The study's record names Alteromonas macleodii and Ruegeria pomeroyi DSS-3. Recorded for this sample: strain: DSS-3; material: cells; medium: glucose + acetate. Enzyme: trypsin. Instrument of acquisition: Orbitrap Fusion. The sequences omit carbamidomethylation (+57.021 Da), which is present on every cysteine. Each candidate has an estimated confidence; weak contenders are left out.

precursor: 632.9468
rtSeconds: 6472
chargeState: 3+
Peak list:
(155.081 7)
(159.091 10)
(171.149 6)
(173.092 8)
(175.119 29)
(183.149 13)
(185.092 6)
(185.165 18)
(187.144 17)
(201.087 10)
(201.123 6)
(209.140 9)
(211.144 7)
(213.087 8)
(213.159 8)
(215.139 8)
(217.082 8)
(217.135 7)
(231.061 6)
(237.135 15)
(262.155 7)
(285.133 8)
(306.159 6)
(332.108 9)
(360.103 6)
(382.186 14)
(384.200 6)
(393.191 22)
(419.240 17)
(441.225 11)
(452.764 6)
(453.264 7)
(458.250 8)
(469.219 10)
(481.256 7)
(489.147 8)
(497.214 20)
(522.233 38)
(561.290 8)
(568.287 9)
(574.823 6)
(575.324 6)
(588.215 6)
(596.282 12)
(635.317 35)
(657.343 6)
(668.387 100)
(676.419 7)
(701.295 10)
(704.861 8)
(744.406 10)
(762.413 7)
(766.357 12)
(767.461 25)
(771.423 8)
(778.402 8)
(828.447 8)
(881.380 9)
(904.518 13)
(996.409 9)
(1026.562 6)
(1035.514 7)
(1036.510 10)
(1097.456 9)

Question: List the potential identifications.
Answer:
- LVDDEEVTDDMLESMR | almost certain, 99%

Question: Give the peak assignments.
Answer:
175.12: y1
185.17: a2
213.16: b2
306.16: y2
332.11: internal TDD
360.10: internal DDE
393.19: y3
489.15: internal DDEE
522.23: y4
635.32: y5
701.30: b6
766.36: y6
881.38: y7
996.41: y8
1097.46: y9

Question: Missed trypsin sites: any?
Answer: The peptide contains none.

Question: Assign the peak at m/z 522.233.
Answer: The m/z 522.233 peak is y4, meaning the last 4 residues (ESMR), charge 1+.

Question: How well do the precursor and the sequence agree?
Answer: With a calculated m/z of 632.9449, the error comes to +3.0 ppm.